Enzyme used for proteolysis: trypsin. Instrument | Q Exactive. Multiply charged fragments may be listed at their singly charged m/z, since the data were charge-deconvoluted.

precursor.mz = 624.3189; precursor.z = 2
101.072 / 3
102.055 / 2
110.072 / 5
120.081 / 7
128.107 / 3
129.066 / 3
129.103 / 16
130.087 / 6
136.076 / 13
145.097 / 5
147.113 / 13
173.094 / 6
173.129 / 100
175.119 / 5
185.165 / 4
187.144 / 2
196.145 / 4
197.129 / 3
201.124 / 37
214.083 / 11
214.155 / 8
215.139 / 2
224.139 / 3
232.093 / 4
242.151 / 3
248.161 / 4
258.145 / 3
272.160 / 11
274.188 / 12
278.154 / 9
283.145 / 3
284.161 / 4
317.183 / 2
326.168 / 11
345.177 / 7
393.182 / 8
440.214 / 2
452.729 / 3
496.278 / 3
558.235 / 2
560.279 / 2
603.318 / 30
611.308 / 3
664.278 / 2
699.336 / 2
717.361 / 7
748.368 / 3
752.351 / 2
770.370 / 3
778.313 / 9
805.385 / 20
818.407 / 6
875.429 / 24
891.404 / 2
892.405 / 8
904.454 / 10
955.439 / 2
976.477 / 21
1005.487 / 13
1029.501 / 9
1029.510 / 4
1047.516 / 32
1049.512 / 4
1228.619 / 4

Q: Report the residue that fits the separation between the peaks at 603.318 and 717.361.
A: The distance between the peaks is 114.043, which fits the residue mass of asparagine (N), 114.043.

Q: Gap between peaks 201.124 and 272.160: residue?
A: The distance between the peaks is 71.036, which fits the residue mass of alanine (A), 71.037.

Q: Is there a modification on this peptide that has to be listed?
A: No, there is none to report.

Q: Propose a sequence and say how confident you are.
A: SIATGTNPIDMK (99%)

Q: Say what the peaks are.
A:
129.10 y1-18
130.09 y1-17
145.10 int AT-28
147.11 y1
173.09 int AT
173.13 a2
201.12 b2
272.16 b3
278.15 y2
393.18 y3
440.21 int NPID
603.32 y5
717.36 y6
818.41 y7
875.43 y8
976.48 y9
1029.50 y10-18
1047.52 y10

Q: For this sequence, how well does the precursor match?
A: A theoretical m/z of 624.3186 puts the error at +0.4 ppm.

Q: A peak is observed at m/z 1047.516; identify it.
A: The peak at m/z 1047.516 is the ion y10, which here means the last 10 residues (ATGTNPIDMK), charge 1+.

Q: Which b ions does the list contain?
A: b2 and b3.

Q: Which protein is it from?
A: Chaperonin HSP60, mitochondrial (HSP60, Q37683), residues 113 to 124.